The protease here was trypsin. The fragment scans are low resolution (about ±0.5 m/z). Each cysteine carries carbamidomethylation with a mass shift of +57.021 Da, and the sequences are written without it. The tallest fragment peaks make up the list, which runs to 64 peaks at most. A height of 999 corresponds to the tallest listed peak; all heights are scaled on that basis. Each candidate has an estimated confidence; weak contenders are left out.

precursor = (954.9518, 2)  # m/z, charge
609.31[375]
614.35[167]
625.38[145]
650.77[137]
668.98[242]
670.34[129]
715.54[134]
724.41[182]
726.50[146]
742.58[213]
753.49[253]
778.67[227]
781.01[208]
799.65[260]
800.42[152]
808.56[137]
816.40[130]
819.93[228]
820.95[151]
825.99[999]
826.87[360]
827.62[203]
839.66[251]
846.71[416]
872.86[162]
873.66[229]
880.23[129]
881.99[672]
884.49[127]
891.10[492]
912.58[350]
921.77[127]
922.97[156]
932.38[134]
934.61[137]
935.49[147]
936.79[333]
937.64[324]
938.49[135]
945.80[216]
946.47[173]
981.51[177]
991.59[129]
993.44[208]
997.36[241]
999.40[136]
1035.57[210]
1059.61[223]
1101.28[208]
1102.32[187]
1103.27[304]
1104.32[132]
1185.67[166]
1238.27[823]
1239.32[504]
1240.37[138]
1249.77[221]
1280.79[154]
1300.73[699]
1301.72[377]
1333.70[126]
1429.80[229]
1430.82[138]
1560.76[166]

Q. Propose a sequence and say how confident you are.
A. KRAEEQGLSWDEMMAK (0.99)

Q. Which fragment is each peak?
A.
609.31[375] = y5
614.35[167] = b5
625.38[145] = unassigned
650.77[137] = unassigned
668.98[242] = unassigned
670.34[129] = unassigned
715.54[134] = unassigned
724.41[182] = y6 or b6-H2O
726.50[146] = unassigned
742.58[213] = b6
753.49[253] = unassigned
778.67[227] = unassigned
781.01[208] = unassigned
799.65[260] = unassigned
800.42[152] = unassigned
808.56[137] = unassigned
816.40[130] = unassigned
819.93[228] = unassigned
820.95[151] = unassigned
825.99[999] = unassigned
826.87[360] = unassigned
827.62[203] = unassigned
839.66[251] = unassigned
846.71[416] = b14^2
872.86[162] = unassigned
873.66[229] = unassigned
880.23[129] = unassigned
881.99[672] = b15^2 or y15-H2O^2
884.49[127] = unassigned
891.10[492] = y15^2
912.58[350] = b8
921.77[127] = unassigned
922.97[156] = unassigned
932.38[134] = unassigned
934.61[137] = unassigned
935.49[147] = unassigned
936.79[333] = unassigned
937.64[324] = unassigned
938.49[135] = unassigned
945.80[216] = unassigned
946.47[173] = unassigned
981.51[177] = b9-H2O
991.59[129] = unassigned
993.44[208] = unassigned
997.36[241] = y8
999.40[136] = unassigned
1035.57[210] = unassigned
1059.61[223] = unassigned
1101.28[208] = unassigned
1102.32[187] = unassigned
1103.27[304] = unassigned
1104.32[132] = unassigned
1185.67[166] = b10
1238.27[823] = unassigned
1239.32[504] = unassigned
1240.37[138] = unassigned
1249.77[221] = unassigned
1280.79[154] = unassigned
1300.73[699] = b11
1301.72[377] = b11 M+1
1333.70[126] = unassigned
1429.80[229] = b12
1430.82[138] = b12 M+1
1560.76[166] = b13

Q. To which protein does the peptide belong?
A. Uncharacterized protein (CHLRE_12g486050v5, A0A2K3D2E9), residues 82 to 97.